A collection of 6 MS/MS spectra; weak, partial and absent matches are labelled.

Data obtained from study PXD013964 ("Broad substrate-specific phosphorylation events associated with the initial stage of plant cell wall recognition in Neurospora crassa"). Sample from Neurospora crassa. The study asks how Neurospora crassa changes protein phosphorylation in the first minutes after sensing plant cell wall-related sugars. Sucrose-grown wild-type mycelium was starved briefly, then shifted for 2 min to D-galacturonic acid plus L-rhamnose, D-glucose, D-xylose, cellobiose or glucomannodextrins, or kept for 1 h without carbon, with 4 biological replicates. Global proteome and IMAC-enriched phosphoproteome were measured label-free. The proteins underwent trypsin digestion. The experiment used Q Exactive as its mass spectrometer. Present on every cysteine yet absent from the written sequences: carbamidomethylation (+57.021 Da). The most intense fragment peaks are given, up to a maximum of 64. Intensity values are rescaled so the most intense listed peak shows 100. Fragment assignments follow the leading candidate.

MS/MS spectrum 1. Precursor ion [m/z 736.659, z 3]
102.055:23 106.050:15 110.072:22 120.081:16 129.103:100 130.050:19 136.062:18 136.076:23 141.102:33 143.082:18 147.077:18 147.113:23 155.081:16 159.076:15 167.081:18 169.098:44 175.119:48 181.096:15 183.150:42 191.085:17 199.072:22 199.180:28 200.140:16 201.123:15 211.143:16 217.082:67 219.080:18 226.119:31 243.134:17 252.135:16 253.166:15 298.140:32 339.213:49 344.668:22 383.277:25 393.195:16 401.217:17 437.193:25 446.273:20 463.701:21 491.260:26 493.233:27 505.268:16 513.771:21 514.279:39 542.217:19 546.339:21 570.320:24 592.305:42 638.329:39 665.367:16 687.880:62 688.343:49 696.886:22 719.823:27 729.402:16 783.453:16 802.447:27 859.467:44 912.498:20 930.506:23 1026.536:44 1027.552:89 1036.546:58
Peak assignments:
immonium E: 102.055
immonium H: 110.072
y1: 175.119
PAG internal: 226.119
PAE internal: 298.140
y5: 491.260
y11-18^2: 505.268
y11^2: 514.279
b9-98^2: 542.217
y6: 592.305
y8: 802.447
y9: 859.467
y10-18: 912.498
y10: 930.506
y11: 1027.552
Top hit: NT[Phospho]RNHT[Phospho]PAEPAGPITTASGR
Reliability: 90%
PTMs: phosphorylation on T2 and phosphorylation on T6
Monoisotopic mass: 2206.9522 Da
Order taken from the database: N1-E9, P13-I14, T16-G19

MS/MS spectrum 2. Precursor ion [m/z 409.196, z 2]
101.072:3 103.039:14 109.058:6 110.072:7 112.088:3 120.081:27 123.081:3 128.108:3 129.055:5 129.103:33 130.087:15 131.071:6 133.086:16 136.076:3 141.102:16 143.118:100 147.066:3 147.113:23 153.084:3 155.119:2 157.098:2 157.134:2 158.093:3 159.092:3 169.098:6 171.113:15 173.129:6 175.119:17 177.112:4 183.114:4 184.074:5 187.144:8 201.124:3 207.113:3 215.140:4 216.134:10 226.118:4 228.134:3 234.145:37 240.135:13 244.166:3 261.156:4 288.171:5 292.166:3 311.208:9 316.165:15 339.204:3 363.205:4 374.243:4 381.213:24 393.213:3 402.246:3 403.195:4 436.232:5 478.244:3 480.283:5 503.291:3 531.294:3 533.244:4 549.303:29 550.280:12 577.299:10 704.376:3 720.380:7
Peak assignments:
immonium F: 120.081
y1-18: 129.103
y1-17: 130.087
a2: 143.118
y1: 147.113
b2: 171.113
y2-18: 216.134
y2: 234.145
b3-98: 240.135
b4-98: 339.204
y3-18: 363.205
y3: 381.213
y4: 480.283
y5-98: 549.303
Top hit: GLS[Phospho]VFSK
Reliability: 99%
PTMs: phosphorylation on S3
Monoisotopic mass: 816.3783 Da
Order taken from the database: G1-L2

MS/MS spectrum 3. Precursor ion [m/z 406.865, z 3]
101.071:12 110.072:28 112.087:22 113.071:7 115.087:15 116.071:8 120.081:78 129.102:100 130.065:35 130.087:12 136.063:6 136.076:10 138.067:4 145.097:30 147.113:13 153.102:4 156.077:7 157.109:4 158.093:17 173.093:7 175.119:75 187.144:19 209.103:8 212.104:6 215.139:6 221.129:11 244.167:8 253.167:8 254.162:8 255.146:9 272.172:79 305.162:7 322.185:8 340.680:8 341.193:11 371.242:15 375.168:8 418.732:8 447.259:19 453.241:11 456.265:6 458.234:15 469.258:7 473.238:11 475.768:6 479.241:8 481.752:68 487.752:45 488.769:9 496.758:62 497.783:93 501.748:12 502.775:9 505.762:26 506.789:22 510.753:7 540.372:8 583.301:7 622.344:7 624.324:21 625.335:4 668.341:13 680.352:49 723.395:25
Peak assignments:
immonium R-17: 112.087
immonium F: 120.081
y1-18: 157.109
y1-17: 158.093
y1: 175.119
b4-98^2: 221.129
y2-17: 305.162
y2: 322.185
y5^2: 340.680
y6^2: 418.732
y7-98^2: 453.241
y3: 469.258
y8-98^2: 496.758
y4: 583.301
y5: 680.352
Top hit: KSS[Phospho]RPNFFR
Reliability: 80%
Lower-ranked matches: KS[Phospho]SRPNFFR 15%
The peaks do not settle the modification site.

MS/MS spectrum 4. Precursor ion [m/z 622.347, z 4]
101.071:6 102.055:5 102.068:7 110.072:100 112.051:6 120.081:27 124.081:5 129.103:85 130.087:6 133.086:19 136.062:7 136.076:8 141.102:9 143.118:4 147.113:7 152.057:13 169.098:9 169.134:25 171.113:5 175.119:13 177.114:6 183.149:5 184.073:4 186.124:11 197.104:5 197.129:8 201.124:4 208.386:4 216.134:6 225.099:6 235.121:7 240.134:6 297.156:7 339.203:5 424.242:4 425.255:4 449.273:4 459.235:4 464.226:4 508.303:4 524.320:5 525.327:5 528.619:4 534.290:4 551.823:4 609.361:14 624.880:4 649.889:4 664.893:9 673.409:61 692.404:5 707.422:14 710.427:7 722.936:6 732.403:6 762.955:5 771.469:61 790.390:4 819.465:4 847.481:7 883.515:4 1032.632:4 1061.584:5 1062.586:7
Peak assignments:
immonium Q: 101.071
immonium H: 110.072
y1-18: 129.103
y1-17: 130.087
VA-28 internal: 143.118
y1: 147.113
b2-17: 169.098
PV-28 internal: 169.134
VA internal: 171.113
b2: 186.124
SH-28 internal: 197.104
PV internal: 197.129
SH internal: 225.099
HP internal: 235.121
PAQ internal: 297.156
b9-98^2: 424.242
b5-98: 425.255
y12^3: 449.273
b9-18^2: 464.226
b6-98: 524.320
y9^2: 525.327
y11^2: 624.880
y12-17^2: 664.893
y12^2: 673.409
b8-98: 710.427
y13^2: 722.936
y14-17^2: 762.955
y14^2: 771.469
b8-18: 790.390
b9-98: 847.481
y16^2: 883.515
y9-17: 1032.632
Top hit: KGS[Phospho]VAVVSHPVPAQPVRLPSRPK
Reliability: 98%
PTMs: phosphorylation on S3
Monoisotopic mass: 2485.3683 Da
Order taken from the database: K1-G2, S3-V7, S8-H9, A13-Q14, P15-P22

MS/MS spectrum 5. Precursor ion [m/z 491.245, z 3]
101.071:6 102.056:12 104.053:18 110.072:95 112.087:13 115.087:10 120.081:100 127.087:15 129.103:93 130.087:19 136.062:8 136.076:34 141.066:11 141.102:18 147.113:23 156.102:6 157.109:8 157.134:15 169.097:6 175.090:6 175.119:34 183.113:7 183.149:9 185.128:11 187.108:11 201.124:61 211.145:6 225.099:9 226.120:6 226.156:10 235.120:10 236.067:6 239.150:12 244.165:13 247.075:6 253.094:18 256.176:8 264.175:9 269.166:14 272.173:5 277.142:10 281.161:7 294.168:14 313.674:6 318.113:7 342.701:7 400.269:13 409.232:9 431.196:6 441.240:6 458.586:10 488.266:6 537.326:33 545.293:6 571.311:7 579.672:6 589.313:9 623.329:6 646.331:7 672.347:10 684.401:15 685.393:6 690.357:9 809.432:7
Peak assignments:
immonium H: 110.072
immonium R-17: 112.087
b2-17^2: 120.081
y1-18: 129.103
y1-17: 130.087
immonium Y: 136.076
y1: 147.113
y2-18: 226.156
b2-17: 239.150
y2: 244.165
b2: 256.176
y4^2: 269.166
HR internal: 294.168
y5^2: 342.701
y3: 400.269
prec-98^3: 458.586
b4-98: 488.266
y4: 537.326
b5-98: 589.313
y5: 684.401
b6-98: 690.357
Top hit: VRYS[Phospho]TTFHRPK
Reliability: 70%
Lower-ranked matches: VRYST[Phospho]TFHRPK 20%; VRYSTT[Phospho]FHRPK 5%
The peaks do not settle the modification site.

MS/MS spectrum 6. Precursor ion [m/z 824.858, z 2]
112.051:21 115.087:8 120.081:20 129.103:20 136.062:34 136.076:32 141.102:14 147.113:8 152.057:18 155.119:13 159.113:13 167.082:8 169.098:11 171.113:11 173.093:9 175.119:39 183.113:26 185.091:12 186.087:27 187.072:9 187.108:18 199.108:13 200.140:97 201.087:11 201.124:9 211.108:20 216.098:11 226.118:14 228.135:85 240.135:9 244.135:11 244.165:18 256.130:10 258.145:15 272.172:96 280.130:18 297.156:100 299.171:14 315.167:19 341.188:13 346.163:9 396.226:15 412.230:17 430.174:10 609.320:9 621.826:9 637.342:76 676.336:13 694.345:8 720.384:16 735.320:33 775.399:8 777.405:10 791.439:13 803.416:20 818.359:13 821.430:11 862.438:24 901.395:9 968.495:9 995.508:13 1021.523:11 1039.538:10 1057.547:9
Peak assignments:
immonium F: 120.081
SV-28 internal: 159.113
SV-18 internal: 169.098
VA internal: 171.113
y1: 175.119
LS-18 internal: 183.113
SV internal: 187.108
a2: 200.140
LS internal: 201.124
b2-17: 211.108
PQ internal: 226.118
b2: 228.135
SVA-18 internal: 240.135
SVA internal: 258.145
y2: 272.172
b3-18: 297.156
b3: 315.167
b4-18: 396.226
y4-98: 412.230
y6-98: 637.342
y6: 735.320
y7-98: 818.359
Top hit: NLSVAFTT[Phospho]PQAS[Phospho]PR
Reliability: 85%
Lower-ranked matches: NLS[Phospho]VAFTTPQAS[Phospho]PR 5%
The peaks do not settle the modification site.
PTMs: phosphorylation on T8 and phosphorylation on S12
Monoisotopic mass: 1647.7059 Da
Order taken from the database: N1-L2, V4-T8, P9-S12